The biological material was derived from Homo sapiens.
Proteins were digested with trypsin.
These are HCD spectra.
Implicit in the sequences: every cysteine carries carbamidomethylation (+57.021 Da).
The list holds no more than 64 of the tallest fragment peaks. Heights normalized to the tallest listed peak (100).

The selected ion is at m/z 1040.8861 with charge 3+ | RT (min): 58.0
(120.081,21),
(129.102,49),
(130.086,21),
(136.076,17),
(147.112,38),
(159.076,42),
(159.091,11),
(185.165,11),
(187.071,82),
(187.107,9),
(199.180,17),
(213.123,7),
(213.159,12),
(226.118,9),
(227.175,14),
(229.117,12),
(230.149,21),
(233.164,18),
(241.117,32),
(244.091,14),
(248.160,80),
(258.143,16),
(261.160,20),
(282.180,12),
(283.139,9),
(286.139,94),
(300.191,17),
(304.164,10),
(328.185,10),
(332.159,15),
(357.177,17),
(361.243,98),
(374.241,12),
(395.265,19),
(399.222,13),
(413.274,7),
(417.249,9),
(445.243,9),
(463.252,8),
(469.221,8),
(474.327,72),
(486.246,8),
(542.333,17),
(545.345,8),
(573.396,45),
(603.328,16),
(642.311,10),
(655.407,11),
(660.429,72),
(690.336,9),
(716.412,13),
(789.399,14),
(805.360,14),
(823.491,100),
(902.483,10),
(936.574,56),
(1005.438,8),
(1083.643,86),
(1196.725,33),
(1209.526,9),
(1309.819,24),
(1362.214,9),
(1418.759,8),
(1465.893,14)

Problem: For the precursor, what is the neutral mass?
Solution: 3119.636 Da [(m/z − 1.00728) × 3].

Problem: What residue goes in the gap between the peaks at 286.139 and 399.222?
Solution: They sit 113.083 apart, and that matches leucine or isoleucine (L/I) (residue mass 113.084).

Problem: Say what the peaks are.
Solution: 120.081: Imm-F, 129.102: y1-H2O, 130.086: y1-NH3, 136.076: Imm-Y, 147.112: y1, 159.076: a2, 159.091: Imm-W, 185.165: int VL-CO, 187.071: b2, 187.107: int SV, 199.180: int LL-CO, 213.159: int VL, 227.175: int LL, 229.117: int LD, 230.149: y2-H2O, 233.164: int LF-CO, 244.091: int DQ, 248.160: y2, 258.143: a3, 261.160: int LF, 282.180: int SVL-H2O, 286.139: b3, 300.191: int SVL, 304.164: int FGV, 328.185: int VLD, 357.177: int LDQ, 361.243: y3, 374.241: int LLF, 399.222: b4, 413.274: int SVLL, 417.249: int FGVL, 463.252: int LYSV, 474.327: y4, 486.246: int WGNK, 573.396: y5, 642.311: b6, 655.407: y11²⁺, 660.429: y6, 823.491: y7, 936.574: y8, 1005.438: b9-H2O, 1083.643: y9, 1196.725: y10, 1209.526: b10, 1309.819: y11, 1465.893: y13

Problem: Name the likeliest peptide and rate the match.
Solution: DAVLDQYSMWGNKFGVLLFLYSVLLTK
P(correct): 0.99